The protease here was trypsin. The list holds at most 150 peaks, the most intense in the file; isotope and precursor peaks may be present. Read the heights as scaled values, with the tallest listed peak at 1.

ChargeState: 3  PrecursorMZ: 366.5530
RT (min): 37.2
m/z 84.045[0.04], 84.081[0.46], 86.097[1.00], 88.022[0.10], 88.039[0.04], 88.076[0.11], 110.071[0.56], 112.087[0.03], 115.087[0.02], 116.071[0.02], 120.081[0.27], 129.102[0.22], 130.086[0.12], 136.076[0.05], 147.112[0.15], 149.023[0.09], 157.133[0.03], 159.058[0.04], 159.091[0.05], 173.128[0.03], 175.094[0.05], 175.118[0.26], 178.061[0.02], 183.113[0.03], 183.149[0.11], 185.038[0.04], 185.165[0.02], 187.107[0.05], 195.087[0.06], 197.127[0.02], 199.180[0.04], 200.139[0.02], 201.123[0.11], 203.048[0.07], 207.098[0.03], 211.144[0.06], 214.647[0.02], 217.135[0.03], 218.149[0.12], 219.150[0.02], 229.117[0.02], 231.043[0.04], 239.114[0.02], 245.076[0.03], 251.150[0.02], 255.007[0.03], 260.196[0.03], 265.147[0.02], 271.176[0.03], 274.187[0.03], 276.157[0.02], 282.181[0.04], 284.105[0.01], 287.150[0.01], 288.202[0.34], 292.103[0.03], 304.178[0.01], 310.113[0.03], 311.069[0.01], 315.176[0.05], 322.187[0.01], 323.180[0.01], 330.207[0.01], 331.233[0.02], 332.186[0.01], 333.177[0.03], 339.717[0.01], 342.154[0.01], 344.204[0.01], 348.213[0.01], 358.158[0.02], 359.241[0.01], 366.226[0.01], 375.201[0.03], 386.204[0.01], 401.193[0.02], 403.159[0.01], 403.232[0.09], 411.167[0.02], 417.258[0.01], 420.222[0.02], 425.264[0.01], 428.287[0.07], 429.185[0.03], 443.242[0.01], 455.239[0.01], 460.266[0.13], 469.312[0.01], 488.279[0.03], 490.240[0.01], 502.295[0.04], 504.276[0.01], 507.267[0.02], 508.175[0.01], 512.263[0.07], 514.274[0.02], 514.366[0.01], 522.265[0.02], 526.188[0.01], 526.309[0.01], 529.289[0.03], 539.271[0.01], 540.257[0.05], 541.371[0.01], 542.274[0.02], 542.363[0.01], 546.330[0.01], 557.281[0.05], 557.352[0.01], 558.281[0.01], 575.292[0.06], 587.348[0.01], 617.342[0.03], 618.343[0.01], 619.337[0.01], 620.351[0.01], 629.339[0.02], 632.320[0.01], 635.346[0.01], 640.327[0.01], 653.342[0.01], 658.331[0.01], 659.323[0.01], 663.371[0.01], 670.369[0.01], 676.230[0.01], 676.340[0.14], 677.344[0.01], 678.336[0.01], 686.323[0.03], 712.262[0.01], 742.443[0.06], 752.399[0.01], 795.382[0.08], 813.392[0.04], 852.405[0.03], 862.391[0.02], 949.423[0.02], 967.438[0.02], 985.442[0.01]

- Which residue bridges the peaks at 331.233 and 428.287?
  A residue mass of 97.053, that of proline (P), matches the observed gap of 97.054.

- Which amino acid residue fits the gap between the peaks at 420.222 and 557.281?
  The spacing comes out at 137.059. That corresponds to histidine (H), residue mass 137.059.

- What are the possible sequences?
  - KSGFHLPIAK - 99%

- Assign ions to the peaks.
  84.081  imm K-NH3
86.097  imm L/I
110.071  imm H
120.081  imm F
129.102  y1-H2O
130.086  y1-NH3
147.112  y1
200.139  y2-H2O
201.123  y2-NH3
214.647  y4(2+)
218.149  y2
219.150  y2+i
282.181  internal-PIA
331.233  y3
339.717  y6(2+)
342.154  internal-GFH
420.222  b4
428.287  y4
429.185  internal-SGFH
455.239  internal-GFHL
529.289  a5
539.271  b5-H2O
540.257  b5-NH3
541.371  y5
557.281  b5
558.281  b5+i
653.342  b6-NH3
670.369  b6
Likely also present: LDGHTDWVR (3+), giving y1 175.118, b2 229.117, y2 274.187, y3 460.266, y4 575.292, y5 676.340, y8 985.442